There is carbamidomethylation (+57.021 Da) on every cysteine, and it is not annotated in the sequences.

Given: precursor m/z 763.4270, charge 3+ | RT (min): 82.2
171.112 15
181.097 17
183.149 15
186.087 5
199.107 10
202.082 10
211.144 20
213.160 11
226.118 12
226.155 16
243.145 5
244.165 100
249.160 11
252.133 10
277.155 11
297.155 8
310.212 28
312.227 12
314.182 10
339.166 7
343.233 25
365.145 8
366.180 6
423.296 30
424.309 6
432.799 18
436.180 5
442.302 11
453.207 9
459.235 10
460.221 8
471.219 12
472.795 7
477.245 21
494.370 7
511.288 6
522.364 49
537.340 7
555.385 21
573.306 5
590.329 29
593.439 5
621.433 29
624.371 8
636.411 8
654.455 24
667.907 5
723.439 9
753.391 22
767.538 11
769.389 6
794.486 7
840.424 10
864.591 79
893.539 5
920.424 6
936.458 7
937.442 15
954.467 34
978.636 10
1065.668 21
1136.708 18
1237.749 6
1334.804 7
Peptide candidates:
1. ANKYLYSNPTASNPLVLVVPK, probability 0.99
Molecular formula: C106H170N26O30
Monoisotopic mass: 2287.2576 Da
Mass error: +0.7 ppm
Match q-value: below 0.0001
Precursor neutral mass: 2287.259 Da
Residues whose order the peaks leave open: A1-N2, P20-K21
Matched peaks: 171.11 internal PT-CO | 181.10 internal PT-H2O | 183.15 internal PL-CO | 186.09 b2 | 199.11 internal PT | 202.08 internal SN | 211.14 internal PL | 213.16 internal LV | 226.16 y2-H2O | 243.15 internal NK | 244.17 y2 | 249.16 internal YL-CO | 277.16 internal YL | 297.16 b3-NH3 | 310.21 internal PLV | 312.23 internal VLV | 314.18 b3 | 343.23 y3 | 365.15 internal YSN | 423.30 internal PLVL | 432.80 y8++ | 442.30 y4 | 459.24 b4-H2O | 460.22 b4-NH3 | 471.22 internal PTASN | 477.25 b4 | 522.36 internal PLVLV | 555.39 y5 | 573.31 b5-NH3 | 590.33 b5 | 621.43 internal PLVLVV | 654.46 y6 | 667.91 y13++ | 753.39 b6 | 767.54 y7 | 840.42 b7 | 864.59 y8 | 936.46 b8-H2O | 937.44 b8-NH3 | 954.47 b8 | 978.64 y9 | 1065.67 y10 | 1136.71 y11 | 1237.75 y12 | 1334.80 y13

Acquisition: Organism(s): Streptococcus mutans serotype C. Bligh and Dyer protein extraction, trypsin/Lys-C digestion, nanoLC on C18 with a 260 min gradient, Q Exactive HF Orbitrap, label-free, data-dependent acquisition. Experimental condition: material: cytoplasmic membrane; medium: Terleckyj defined medium; genotype: srtA deletion. Proteins were subjected to digestion with trypsin. These spectra were measured on Q Exactive HF.